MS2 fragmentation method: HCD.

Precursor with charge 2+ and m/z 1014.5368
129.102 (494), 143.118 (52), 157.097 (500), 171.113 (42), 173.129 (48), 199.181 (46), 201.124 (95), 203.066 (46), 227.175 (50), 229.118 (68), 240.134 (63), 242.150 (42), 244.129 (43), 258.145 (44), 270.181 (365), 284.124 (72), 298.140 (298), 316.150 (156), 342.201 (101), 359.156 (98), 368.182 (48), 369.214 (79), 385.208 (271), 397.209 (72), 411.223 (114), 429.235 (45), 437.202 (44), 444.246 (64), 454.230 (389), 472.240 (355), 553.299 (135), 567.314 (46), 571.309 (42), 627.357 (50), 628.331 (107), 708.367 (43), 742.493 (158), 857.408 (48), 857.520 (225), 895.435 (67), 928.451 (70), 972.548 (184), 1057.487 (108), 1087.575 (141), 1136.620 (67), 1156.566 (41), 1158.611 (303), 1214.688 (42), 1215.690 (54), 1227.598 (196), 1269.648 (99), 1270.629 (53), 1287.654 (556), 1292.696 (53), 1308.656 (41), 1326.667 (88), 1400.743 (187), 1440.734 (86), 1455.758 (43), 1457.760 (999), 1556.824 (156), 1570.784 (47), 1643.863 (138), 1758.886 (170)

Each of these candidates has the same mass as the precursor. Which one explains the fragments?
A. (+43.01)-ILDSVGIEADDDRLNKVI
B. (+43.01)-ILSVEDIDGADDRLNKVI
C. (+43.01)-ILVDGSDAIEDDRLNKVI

It is A, (+43.01)-ILDSVGIEADDDRLNKVI. Count of matched b and y ions: 17 for A, 7 for B and 9 for C.

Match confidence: 99%
Annotated peaks: 742.493 (y6) | 857.520 (y7) | 972.548 (y8) | 1087.575 (y9) | 1158.611 (y10) | 1287.654 (y11) | 1400.743 (y12) | 1457.760 (y13) | 1556.824 (y14) | 1643.863 (y15) | 1758.886 (y16) | 157.097 (b1) | 270.181 (b2) | 385.208 (b3) | 472.240 (b4) | 571.309 (b5) | 628.331 (b6) | 1269.648 (y11-H2O) | 1270.629 (y11-NH3) | 1440.734 (y13-NH3) | 454.230 (b4-H2O) | 553.299 (b5-H2O) | 129.102 (a1) | 444.246 (a4) | 143.118 (int GI-CO) | 171.113 (int GI) | 201.124 (int LD-CO) | 203.066 (int DS) | 229.118 (int LD) | 244.129 (int SVG) | 298.140 (int LDS-H2O) | 316.150 (int LDS) | 359.156 (int DSVG)